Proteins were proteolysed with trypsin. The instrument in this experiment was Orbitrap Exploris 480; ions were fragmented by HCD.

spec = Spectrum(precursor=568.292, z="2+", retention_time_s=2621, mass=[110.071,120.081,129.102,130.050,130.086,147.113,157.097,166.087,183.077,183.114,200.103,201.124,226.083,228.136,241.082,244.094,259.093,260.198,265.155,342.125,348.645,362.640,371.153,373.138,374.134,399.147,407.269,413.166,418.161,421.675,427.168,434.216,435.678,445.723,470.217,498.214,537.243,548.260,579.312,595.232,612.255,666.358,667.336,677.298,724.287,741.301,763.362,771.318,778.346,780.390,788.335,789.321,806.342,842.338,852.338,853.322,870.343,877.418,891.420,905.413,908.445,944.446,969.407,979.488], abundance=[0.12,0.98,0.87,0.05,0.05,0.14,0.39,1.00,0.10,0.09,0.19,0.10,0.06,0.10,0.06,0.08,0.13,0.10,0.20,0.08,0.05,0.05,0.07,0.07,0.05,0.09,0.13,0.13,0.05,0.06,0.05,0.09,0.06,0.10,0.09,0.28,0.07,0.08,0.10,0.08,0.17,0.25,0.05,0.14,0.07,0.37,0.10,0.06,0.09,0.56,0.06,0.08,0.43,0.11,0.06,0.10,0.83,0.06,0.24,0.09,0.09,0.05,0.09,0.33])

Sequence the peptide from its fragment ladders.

The 2+ precursor at m/z 568.292 corresponds to a neutral mass of 1134.569 Da.

We read the y series from the C-terminus, starting from water plus a proton (19.018):
y1 147.113: +128.095 = K
y2 260.198: +113.085 = L/I
y3 407.269: +147.071 = F
y5 579.312: +172.043 = a gap that could be D + G
y6 666.358: +87.046 = S
y7 780.390: +114.032 = N
y8 908.445: +128.055 = Q
y9 979.488: +71.043 = A
Difference between MH+ and the last y ion: 156.09 = a gap that could be R, or G + V

b series, read from the N-terminus, starting from a proton (1.007):
b? 157.097: +156.090 = a gap that could be R, or G + V
b? 228.136: +71.039 = A

From these steps alone: [156.090 Da]AQNS[172.043 Da]FLK. Any L could be I.

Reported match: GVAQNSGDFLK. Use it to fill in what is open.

Gap 156.090 -> GV (156.090)
Gap 172.043 -> GD (172.048)
Calculated mass 1134.567 Da; observed 1134.569 Da.

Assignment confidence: firm
Marked peaks: 120.081 (imm F); 129.102 (a2); 130.086 (y1-NH3); 147.113 (y1); 157.097 (b2); 200.103 (AQ internal); 228.136 (b3); 260.198 (y2); 374.134 (NSGD internal); 407.269 (y3); 445.723 (y8-H2O++); 579.312 (y5); 666.358 (y6); 763.362 (y7-NH3); 780.390 (y7); 891.420 (y8-NH3); 908.445 (y8); 979.488 (y9)